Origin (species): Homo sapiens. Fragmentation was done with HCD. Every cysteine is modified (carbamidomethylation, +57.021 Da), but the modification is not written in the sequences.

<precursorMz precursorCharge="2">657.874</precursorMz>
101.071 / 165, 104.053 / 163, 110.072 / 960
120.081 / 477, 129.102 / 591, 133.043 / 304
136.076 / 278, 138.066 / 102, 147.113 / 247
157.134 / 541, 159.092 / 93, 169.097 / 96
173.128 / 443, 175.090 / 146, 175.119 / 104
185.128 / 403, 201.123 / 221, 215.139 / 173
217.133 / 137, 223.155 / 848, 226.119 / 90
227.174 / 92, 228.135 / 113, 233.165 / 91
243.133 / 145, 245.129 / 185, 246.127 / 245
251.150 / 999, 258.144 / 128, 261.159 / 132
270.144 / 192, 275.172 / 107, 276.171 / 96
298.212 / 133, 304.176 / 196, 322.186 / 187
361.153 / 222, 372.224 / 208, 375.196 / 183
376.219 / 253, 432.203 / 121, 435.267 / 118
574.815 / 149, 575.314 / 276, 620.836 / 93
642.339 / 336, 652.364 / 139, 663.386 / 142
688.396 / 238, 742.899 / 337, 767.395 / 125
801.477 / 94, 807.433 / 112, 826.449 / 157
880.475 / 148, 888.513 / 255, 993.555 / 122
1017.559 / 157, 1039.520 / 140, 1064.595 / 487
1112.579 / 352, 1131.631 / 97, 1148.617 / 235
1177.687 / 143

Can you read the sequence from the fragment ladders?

Taking the precursor at m/z 657.874 with its charge of 2+, we get a neutral mass of 1313.733 Da.

y series read C-terminus first; origin at water plus a proton (19.018):
y1 147.113: +128.095 = K
y2 275.172: +128.059 = Q
y3 376.219: +101.047 = T
y5 652.364: +276.145 = tentatively L/I + Y, order unknown
y6 767.395: +115.031 = D
y7 880.475: +113.080 = L/I
y8 993.555: +113.080 = L/I
y9 1064.595: +71.040 = A
y10 1177.687: +113.092 = L/I
Beyond the last y ion, up to the whole peptide (MH+): 137.05 = H

b fragments, read from the N-terminus, starting with one proton (1.007):
b2 251.150: +250.143 = tentatively H + L/I, order unknown
b3 322.186: +71.036 = A
b4 435.267: +113.081 = L/I
b6 663.386: +228.119 = tentatively D + L/I, or E + V, order unknown
b7 826.449: +163.063 = Y

Given the precursor mass, the b ion at 826.449 and the y ion at 376.219 break bonds that are 113.08 apart: L/I

Peptide matched to the spectrum: HLALIDYLTQK, computed mass 1313.734 Da. The ladders do not distinguish L from I.

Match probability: 99%
Fragment assignments: b2 (251.150), immonium H (110.072), a2 (223.155), y1-H2O (129.102), y9 (1064.595), immonium Y (136.076), y3 (376.219), y1 (147.113), b3-H2O (304.176), b3 (322.186), y6-H2O^2+ (375.196), immonium Q (101.071), b7 (826.449), y7 (880.475), y10 (1177.687), b6 (663.386), y5 (652.364), int. LAL (298.212), y2-NH3 (258.144), y6 (767.395), y8 (993.555), b4 (435.267), y2 (275.172)